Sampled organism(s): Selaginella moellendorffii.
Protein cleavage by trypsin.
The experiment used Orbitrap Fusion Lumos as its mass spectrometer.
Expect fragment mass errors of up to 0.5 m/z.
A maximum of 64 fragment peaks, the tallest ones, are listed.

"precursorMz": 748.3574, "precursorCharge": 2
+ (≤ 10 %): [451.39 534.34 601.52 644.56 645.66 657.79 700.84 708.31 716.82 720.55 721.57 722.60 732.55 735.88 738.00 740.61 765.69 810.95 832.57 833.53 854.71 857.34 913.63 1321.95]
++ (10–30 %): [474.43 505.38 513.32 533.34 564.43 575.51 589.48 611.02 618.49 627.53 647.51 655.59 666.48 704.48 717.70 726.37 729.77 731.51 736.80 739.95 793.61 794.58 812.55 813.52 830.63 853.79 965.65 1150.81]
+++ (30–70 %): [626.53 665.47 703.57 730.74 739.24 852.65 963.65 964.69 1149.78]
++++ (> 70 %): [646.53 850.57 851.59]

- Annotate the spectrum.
  * 474.43 = y4
* 589.48 = y5
* 703.57 = y6
* 850.57 = y7
* 963.65 = y8
* 1149.78 = y9
* 575.51 = y9(2+)
* 611.02 = y10(2+)
* 533.34 = b5
* 646.53 = b6
* 793.61 = b7
* 832.57 = y7-18
* 833.53 = y7-17
* 505.38 = a5
* 618.49 = a6
* 765.69 = a7
* 739.24 = precursor-18(2+)
* 534.34 = b5 iso1
* 647.51 = b6 iso1
* 704.48 = y6 iso1
* 794.58 = b7 iso1
* 1150.81 = y9 iso1

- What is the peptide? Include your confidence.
  1. GFAAWLFNDGNQR, 0.99

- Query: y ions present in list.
  y4, y5, y6, y7, y8, y9 and y10.

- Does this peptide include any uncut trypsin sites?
  No, none.

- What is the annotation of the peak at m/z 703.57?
  The signal at m/z 703.57 corresponds to y6, namely the last 6 residues (NDGNQR), charge 1+.

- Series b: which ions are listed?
  b5, b6 and b7.